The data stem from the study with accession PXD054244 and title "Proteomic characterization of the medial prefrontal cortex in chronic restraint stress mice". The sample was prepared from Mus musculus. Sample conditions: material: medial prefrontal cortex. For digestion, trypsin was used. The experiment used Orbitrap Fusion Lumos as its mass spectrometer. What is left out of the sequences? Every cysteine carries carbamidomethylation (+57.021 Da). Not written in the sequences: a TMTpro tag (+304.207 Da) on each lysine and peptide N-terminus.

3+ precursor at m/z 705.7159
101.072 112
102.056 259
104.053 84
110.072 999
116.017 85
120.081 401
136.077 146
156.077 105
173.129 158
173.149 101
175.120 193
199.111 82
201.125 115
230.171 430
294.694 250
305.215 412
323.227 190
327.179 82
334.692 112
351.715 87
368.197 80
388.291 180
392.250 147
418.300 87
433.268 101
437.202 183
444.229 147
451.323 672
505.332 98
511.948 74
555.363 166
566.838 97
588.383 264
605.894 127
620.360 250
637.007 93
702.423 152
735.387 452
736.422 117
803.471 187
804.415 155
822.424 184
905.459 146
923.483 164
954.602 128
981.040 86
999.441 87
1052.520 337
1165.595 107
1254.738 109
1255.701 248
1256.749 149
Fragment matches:
- 451.323: y1
- 588.383: y2
- 294.694: y2++
- 702.423: y3
- 351.715: y3++
- 803.471: y4
- 392.250: b1
- 505.332: b2
- 620.360: b3
- 735.387: b4
- 822.424: b5
- 1052.520: b7
- 1165.595: b8
- 804.415: b5-H2O
- 905.459: b6-H2O
- 102.056: imm. E
- 110.072: imm. H
- 120.081: imm. F
- 305.215: whole tag
Candidate sequences: {"SLDDSTELFTNHK": 0.99}
Modified residues: only the fixed ones; Formula: C80[13C]14H149N19[15N]4O31; Calculated monoisotopic mass: 2114.1141 Da; Share of listed intensity explained: 56%; Bond coverage: 11 of 12; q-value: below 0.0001; Residues the ladder does not order: T6-E7